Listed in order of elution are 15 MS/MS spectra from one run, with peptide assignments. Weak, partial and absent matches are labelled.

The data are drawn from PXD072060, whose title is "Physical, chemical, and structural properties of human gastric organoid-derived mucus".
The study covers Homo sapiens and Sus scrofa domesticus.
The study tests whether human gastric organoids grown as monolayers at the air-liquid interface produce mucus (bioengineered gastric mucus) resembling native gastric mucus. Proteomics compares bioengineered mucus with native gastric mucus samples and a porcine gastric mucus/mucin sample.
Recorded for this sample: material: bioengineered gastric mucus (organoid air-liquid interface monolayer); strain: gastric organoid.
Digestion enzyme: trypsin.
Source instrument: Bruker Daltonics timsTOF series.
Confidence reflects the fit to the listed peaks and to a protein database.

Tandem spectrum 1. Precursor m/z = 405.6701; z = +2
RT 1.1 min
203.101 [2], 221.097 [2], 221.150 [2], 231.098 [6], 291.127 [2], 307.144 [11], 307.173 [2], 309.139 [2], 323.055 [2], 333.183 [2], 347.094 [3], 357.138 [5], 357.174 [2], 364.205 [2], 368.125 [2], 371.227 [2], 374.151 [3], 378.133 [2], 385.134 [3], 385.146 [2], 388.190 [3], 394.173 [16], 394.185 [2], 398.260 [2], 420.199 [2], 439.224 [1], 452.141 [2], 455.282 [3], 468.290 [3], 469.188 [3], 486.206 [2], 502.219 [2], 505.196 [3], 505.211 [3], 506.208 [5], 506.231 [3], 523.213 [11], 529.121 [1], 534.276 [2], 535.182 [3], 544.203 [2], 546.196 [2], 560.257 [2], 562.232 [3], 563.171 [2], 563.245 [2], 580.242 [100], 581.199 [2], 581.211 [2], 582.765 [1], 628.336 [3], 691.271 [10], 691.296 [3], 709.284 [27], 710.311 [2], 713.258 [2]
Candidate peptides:
#1 TEGESC[+57.0215]K (secure)
PTMs: carbamidomethylation on C6 | Calculated monoisotopic mass: 809.3225 Da | Taxon: Bos taurus
Annotation: 307.144 -> y2 | 394.173 -> y3 | 523.213 -> y4 | 580.242 -> y5 | 709.284 -> y6 | 231.098 -> b2 | 505.211 -> y4-H2O | 562.232 -> y5-H2O | 691.271 -> y6-H2O | 203.101 -> a2

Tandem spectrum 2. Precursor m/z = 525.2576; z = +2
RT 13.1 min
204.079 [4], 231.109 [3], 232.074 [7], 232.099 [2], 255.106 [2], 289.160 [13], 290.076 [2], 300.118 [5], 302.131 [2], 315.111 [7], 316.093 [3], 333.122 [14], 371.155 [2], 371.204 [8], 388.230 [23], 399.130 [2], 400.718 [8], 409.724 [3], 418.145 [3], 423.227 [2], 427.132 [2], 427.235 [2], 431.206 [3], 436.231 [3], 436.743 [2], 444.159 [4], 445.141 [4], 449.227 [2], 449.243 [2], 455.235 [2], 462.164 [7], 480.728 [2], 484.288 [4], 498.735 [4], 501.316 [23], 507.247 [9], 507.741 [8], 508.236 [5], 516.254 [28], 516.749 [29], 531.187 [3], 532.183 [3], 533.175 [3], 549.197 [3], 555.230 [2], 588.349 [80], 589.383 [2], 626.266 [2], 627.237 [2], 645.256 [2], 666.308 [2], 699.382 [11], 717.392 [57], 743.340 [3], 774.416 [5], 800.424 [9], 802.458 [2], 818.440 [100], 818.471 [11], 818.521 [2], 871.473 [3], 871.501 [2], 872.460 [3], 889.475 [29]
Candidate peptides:
#1 M[+15.9949]GQESLVGGR (favoured)
#2 M[+15.9949]GQELSVGGR (outside chance)
The peaks leave doubt about the order of one residue pair.
Annotation under the best match: 289.160 -> y3 | 388.230 -> y4 | 501.316 -> y5 | 588.349 -> y6 | 717.392 -> y7 | 423.227 -> y8^2 | 333.122 -> b3 | 462.164 -> b4 | 549.197 -> b5 | 371.204 -> y4-NH3 | 484.288 -> y5-NH3 | 699.382 -> y7-H2O | 315.111 -> b3-H2O | 316.093 -> b3-NH3 | 444.159 -> b4-H2O | 445.141 -> b4-NH3 | 531.187 -> b5-H2O | 645.256 -> b6-NH3 | 743.340 -> b7-H2O | 516.254 -> prec-H2O^2

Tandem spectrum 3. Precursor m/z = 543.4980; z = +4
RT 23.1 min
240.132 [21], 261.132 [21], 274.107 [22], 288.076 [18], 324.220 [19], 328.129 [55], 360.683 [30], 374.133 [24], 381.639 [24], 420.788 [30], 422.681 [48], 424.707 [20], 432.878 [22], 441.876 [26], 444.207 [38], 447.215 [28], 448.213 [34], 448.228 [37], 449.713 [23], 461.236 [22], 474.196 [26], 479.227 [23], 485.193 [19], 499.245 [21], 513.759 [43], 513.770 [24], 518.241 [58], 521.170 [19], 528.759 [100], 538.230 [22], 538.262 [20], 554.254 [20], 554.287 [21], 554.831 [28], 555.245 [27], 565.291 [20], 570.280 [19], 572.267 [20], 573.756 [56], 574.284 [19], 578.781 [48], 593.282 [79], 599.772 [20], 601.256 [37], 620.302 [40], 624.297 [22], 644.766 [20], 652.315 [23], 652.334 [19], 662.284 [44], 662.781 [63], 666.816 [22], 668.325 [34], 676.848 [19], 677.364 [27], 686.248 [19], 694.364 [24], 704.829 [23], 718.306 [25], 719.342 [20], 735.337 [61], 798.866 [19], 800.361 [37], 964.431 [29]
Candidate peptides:
#1 LSDAGQYLC[+57.0215]QAGDDSNSNKK (probable)
PTMs: carbamidomethylation on C9 | Calculated monoisotopic mass: 2169.9597 Da | Taxon: Homo sapiens
Annotation: 677.364 -> y6 | 964.431 -> y9 | 518.241 -> y10^2 | 662.284 -> y12^2 | 800.361 -> y14^2 | 444.207 -> b5 | 572.267 -> b6 | 735.337 -> b7 | 573.756 -> y11-NH3^2 | 554.254 -> b6-H2O | 555.245 -> b6-NH3 | 718.306 -> b7-NH3 | 274.107 -> int. SDA | 662.781 -> y12^2 isotope

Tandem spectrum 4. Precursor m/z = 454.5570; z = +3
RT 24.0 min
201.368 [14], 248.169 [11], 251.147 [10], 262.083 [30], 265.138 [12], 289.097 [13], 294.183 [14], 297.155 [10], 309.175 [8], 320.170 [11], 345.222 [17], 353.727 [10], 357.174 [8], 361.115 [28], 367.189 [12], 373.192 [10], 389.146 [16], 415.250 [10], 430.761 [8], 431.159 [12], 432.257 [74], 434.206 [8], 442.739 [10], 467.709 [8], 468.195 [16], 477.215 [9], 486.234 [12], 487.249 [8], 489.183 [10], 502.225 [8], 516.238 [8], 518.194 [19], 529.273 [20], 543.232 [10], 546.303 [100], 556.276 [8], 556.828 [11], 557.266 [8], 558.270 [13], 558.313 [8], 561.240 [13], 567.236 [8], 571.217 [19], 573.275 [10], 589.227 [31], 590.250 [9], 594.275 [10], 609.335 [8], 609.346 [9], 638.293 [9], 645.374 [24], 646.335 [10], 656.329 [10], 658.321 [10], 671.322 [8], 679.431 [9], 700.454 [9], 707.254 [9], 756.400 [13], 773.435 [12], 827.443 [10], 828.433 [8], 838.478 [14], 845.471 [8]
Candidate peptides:
#1 DIC[+57.0215]EAQVNSLGR (secure)
PTMs: carbamidomethylation on C3 | Calculated monoisotopic mass: 1360.6405 Da | Taxon: Bos taurus
Annotation: 345.222 -> y3 | 432.257 -> y4 | 546.303 -> y5 | 645.374 -> y6 | 773.435 -> y7 | 487.249 -> y9^2 | 389.146 -> b3 | 518.194 -> b4 | 589.227 -> b5 | 529.273 -> y5-NH3 | 265.138 -> y5-NH3^2 | 756.400 -> y7-NH3 | 827.443 -> y8-NH3 | 558.270 -> y10-H2O^2 | 571.217 -> b5-H2O

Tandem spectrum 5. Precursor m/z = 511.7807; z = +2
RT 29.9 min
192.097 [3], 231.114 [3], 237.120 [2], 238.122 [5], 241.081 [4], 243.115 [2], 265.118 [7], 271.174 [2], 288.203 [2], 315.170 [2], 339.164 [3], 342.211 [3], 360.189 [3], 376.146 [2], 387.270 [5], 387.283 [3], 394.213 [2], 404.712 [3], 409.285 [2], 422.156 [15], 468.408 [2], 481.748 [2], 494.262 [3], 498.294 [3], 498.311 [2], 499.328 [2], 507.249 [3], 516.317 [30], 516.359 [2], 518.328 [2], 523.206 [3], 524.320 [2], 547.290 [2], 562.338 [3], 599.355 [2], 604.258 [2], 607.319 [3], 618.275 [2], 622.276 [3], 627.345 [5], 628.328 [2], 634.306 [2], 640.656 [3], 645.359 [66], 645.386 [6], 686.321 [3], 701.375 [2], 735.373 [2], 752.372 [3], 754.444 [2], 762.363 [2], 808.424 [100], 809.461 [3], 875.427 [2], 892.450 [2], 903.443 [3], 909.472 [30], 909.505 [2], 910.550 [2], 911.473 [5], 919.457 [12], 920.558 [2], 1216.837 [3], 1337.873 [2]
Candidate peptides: no confident match

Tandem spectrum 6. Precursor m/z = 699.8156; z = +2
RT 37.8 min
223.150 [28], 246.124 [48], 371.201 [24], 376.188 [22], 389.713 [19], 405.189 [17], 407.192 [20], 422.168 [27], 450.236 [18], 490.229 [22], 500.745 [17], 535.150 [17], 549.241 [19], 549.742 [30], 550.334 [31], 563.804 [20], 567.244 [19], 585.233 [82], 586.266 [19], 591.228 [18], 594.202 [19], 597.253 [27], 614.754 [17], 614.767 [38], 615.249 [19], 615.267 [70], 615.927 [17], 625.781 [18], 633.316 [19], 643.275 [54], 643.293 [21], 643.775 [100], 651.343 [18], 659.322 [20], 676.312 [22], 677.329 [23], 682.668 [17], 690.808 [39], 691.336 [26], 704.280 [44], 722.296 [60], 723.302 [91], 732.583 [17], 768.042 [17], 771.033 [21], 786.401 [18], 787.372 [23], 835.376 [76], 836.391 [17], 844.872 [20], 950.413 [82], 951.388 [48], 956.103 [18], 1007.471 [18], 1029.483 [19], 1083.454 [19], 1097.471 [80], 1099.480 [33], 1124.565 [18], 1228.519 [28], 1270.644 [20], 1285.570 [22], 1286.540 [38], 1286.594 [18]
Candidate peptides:
#1 LGMFDLHYC[+57.0215]DK (secure)
PTMs: carbamidomethylation on C9 | Calculated monoisotopic mass: 1397.6108 Da | Taxon: Bos taurus
Annotation: 422.168 -> y3 | 585.233 -> y4 | 722.296 -> y5 | 835.376 -> y6 | 950.413 -> y7 | 1097.471 -> y8 | 549.241 -> y8^2 | 1228.519 -> y9 | 614.754 -> y9^2 | 643.275 -> y10^2 | 677.329 -> b6 | 704.280 -> y5-H2O | 659.322 -> b6-H2O | 690.808 -> prec-H2O^2 | 376.188 -> int. FDL

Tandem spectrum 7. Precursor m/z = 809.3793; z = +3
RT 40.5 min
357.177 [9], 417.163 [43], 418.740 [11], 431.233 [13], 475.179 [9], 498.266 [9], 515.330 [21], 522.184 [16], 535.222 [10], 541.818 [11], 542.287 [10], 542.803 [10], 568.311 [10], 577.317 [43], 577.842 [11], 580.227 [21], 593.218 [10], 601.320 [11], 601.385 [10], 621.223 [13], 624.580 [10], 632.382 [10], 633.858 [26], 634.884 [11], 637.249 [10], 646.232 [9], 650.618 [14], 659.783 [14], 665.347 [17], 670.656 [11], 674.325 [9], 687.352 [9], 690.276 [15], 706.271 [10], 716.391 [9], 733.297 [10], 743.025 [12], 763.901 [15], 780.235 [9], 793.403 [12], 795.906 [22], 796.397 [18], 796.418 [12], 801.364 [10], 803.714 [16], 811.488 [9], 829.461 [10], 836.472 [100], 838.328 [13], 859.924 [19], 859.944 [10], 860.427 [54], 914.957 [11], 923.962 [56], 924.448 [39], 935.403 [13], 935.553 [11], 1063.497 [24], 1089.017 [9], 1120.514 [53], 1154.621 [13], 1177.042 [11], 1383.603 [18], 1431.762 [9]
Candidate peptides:
#1 SVDDYQEC[+57.0215]YLAM[+15.9949]VPSHAVVAR (probable)
PTMs: carbamidomethylation on C8 and oxidation on M12 | Calculated monoisotopic mass: 2425.1042 Da | Taxon: Bos taurus
Annotation: 515.330 -> y5 | 836.472 -> y8 | 418.740 -> y8^2 | 935.553 -> y9 | 577.317 -> y11^2 | 633.858 -> y12^2 | 859.924 -> y15^2 | 923.962 -> y16^2 | 1120.514 -> y19^2 | 417.163 -> b4 | 580.227 -> b5 | 568.311 -> y11-H2O^2 | 914.957 -> y16-H2O^2 | 690.276 -> b6-H2O | 803.714 -> prec-NH3^3 | 431.233 -> int. LAM[+15.9949]V | 522.184 -> int. DDYQ

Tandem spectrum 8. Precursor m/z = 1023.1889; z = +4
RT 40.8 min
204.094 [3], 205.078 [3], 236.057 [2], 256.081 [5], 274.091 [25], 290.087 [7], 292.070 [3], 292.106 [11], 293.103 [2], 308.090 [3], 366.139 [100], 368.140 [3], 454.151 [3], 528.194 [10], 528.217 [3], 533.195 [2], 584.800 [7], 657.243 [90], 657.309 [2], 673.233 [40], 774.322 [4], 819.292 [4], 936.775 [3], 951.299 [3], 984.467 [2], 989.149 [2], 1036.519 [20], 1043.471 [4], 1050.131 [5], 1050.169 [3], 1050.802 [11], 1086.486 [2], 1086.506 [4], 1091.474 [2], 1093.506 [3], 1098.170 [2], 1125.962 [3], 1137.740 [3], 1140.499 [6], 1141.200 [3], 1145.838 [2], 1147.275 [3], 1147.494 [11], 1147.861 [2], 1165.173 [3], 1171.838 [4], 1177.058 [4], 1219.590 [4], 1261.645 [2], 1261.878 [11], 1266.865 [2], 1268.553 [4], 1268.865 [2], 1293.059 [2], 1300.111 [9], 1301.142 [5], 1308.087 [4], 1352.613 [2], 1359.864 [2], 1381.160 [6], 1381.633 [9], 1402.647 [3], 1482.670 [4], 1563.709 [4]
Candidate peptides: no peptide assigned

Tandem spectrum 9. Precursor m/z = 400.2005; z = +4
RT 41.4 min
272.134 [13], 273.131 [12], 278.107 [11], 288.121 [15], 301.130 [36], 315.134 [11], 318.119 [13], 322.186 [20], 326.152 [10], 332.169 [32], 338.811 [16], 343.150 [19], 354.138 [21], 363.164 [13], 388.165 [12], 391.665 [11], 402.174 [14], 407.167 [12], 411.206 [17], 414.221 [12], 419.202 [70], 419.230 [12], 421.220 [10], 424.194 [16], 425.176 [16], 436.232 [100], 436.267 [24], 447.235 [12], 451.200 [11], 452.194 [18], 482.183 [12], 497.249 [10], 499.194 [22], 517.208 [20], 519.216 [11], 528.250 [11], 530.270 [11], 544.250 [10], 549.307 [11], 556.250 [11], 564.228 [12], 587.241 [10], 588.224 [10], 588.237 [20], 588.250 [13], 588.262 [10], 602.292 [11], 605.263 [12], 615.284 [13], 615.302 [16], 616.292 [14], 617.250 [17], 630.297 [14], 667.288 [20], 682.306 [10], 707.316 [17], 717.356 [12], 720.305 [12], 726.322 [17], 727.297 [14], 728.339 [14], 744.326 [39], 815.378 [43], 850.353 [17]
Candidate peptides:
#1 NLYHSEAFSINFR (secure)
PTMs: none | Calculated monoisotopic mass: 1596.7685 Da
Annotation: 322.186 -> y2 | 436.232 -> y3 | 549.307 -> y4 | 528.250 -> b4 | 615.284 -> b5 | 744.326 -> b6 | 815.378 -> b7 | 419.202 -> y3-NH3 | 726.322 -> b6-H2O | 727.297 -> b6-NH3 | 630.297 -> b11-NH3^2 | 354.138 -> int. HSE | 425.176 -> int. HSEA

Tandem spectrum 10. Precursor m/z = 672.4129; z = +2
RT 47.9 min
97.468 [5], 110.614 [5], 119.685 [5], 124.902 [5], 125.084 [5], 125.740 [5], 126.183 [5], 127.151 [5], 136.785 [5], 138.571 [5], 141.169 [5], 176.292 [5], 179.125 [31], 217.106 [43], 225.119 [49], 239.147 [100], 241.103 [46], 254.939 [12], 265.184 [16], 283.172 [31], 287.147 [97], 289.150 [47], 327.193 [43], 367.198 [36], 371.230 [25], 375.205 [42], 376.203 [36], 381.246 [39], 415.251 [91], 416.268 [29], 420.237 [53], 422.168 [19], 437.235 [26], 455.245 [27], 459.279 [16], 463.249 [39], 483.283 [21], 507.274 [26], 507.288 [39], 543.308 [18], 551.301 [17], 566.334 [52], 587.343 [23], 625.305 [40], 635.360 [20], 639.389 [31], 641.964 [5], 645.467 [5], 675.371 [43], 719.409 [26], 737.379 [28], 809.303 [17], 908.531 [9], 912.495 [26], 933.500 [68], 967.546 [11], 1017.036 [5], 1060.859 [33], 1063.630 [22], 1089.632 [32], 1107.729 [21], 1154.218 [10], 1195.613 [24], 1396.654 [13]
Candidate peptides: unidentified

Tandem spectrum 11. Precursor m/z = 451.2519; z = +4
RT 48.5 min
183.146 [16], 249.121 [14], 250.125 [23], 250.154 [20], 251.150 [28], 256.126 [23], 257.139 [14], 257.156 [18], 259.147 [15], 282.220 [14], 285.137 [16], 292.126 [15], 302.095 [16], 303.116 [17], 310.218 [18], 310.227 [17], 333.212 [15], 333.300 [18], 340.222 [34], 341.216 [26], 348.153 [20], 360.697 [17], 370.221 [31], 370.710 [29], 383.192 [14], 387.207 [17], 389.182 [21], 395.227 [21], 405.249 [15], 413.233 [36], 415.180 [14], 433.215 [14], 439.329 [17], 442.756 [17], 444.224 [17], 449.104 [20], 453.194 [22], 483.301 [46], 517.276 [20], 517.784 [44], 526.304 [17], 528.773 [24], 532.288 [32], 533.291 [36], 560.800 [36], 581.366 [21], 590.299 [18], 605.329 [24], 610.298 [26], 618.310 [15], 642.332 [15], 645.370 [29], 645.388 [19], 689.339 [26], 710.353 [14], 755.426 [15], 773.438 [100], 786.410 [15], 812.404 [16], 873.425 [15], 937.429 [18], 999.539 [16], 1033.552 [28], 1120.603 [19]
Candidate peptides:
#1 TGIPIVTSPYQIHFTK (probable)
PTMs: none | Calculated monoisotopic mass: 1800.9774 Da
Annotation: 395.227 -> y3 | 532.288 -> y4 | 645.370 -> y5 | 773.438 -> y6 | 1033.552 -> y8 | 517.276 -> y8^2 | 560.800 -> y9^2 | 581.366 -> b6 | 755.426 -> y6-H2O | 348.153 -> int. SPY | 389.182 -> int. PYQ

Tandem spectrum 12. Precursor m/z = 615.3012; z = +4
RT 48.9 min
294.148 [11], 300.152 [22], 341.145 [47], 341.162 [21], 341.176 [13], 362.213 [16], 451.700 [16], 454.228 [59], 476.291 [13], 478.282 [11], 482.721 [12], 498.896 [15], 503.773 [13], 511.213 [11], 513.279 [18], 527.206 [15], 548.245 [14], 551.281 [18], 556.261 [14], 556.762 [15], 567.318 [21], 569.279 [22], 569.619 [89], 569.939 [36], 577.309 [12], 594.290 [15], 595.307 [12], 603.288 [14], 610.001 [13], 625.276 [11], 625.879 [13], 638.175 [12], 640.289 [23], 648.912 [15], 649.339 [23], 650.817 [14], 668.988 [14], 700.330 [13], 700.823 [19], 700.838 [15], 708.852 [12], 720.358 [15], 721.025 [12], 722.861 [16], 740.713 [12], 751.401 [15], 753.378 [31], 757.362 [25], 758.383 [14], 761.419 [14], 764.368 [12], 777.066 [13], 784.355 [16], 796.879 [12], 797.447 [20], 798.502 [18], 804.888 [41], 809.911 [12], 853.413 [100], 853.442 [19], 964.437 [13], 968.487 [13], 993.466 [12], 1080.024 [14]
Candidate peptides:
#1 DAIPENLPPLTADFAEDKDVC[+57.0215]K (probable)
PTMs: carbamidomethylation on C21 | Calculated monoisotopic mass: 2457.1734 Da | Taxon: Bos taurus
Annotation: 649.339 -> y5 | 764.368 -> y6 | 964.437 -> y8 | 482.721 -> y8^2 | 556.261 -> y9^2 | 804.888 -> y14^2 | 853.413 -> y15^2 | 569.279 -> y15^3 | 1080.024 -> y19^2 | 720.358 -> y19^3 | 300.152 -> b3 | 640.289 -> b6 | 753.378 -> b7 | 341.145 -> int. PEN | 595.307 -> int. PPLTAD | 556.762 -> y9^2 isotope

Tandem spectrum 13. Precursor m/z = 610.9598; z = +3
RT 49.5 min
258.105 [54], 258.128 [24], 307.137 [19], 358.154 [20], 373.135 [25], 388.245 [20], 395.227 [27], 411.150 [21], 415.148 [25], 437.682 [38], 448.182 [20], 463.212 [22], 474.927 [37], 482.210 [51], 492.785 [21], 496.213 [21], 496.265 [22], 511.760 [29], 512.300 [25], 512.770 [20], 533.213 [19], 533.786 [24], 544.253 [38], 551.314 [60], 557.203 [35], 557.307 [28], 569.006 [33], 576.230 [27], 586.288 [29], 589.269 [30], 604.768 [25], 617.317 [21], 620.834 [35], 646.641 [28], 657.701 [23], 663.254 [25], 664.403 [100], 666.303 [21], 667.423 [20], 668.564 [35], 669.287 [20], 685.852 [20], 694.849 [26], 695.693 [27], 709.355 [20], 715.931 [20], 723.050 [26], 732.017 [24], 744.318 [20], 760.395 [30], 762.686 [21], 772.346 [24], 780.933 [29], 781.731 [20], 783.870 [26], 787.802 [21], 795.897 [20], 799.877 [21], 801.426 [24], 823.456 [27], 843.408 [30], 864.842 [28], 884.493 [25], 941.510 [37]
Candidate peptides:
#1 GEADAMSLDGGYIYIAGK (uncertain)
#2 GEADAMSLDGGYLYIAGK (uncertain)
I/L variants: identical fragment masses.
Annotation under the best match: 551.314 -> y5 | 664.403 -> y6 | 884.493 -> y8 | 941.510 -> y9 | 258.105 -> b3 | 373.135 -> b4 | 557.203 -> b6-H2O

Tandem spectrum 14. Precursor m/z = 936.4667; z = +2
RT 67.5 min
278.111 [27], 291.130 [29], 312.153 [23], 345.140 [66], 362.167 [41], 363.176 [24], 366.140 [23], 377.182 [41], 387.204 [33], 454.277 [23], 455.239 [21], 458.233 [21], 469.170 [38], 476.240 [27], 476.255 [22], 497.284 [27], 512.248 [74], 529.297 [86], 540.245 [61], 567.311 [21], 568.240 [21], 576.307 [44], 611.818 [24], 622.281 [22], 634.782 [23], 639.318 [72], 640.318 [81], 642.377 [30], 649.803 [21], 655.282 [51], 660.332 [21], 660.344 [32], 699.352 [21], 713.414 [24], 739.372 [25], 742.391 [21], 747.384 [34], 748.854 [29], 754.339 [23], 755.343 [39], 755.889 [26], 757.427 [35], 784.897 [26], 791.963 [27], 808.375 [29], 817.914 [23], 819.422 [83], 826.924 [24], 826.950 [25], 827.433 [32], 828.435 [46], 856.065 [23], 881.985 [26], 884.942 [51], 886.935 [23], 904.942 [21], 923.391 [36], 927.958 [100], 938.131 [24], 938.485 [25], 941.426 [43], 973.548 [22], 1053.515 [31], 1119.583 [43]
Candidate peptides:
#1 VYNYVDWIKDTIAANS (secure)
PTMs: none | Calculated monoisotopic mass: 1870.9101 Da
Annotation: 291.130 -> y3 | 362.167 -> y4 | 576.307 -> y6 | 819.422 -> y8 | 886.935 -> y15^2 | 377.182 -> b3 | 540.245 -> b4 | 639.318 -> b5 | 754.339 -> b6 | 1053.515 -> b8 | 699.352 -> b11^2 | 755.889 -> b12^2 | 826.924 -> b14^2 | 345.140 -> y4-NH3 | 458.233 -> y5-NH3 | 739.372 -> y13-H2O^2 | 622.281 -> b5-NH3 | 923.391 -> b7-NH3 | 640.318 -> b10-NH3^2 | 747.384 -> b12-NH3^2 | 817.914 -> b14-H2O^2 | 927.958 -> prec-NH3^2 | 827.433 -> b14^2 isotope

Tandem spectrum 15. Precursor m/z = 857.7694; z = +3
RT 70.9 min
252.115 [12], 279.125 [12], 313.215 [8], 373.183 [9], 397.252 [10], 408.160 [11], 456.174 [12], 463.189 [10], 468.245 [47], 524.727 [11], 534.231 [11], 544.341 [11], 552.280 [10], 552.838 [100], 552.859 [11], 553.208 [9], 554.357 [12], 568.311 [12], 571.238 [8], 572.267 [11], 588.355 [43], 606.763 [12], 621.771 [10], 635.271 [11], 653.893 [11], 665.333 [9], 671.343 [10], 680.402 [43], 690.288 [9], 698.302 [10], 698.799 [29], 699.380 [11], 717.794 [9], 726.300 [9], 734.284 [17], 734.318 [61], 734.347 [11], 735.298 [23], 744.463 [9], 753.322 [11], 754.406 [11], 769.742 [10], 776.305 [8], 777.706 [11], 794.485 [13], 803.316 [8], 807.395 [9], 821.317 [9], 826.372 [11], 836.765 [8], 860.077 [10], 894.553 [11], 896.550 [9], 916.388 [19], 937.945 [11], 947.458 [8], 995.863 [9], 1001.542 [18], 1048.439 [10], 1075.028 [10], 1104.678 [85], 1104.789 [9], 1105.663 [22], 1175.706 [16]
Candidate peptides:
#1 FMYEYSINYGQAPLTLLVGYTK (probable)
PTMs: none | Calculated monoisotopic mass: 2570.2767 Da | Taxon: Bos taurus
Annotation: 468.245 -> y4 | 680.402 -> y6 | 397.252 -> y7^2 | 1104.678 -> y10 | 552.838 -> y10^2 | 1175.706 -> y11 | 588.355 -> y11^2 | 734.284 -> b5 | 821.317 -> b6 | 1048.439 -> b8 | 553.208 -> b4-H2O | 803.316 -> b6-H2O | 916.388 -> b7-H2O | 456.174 -> int. YEY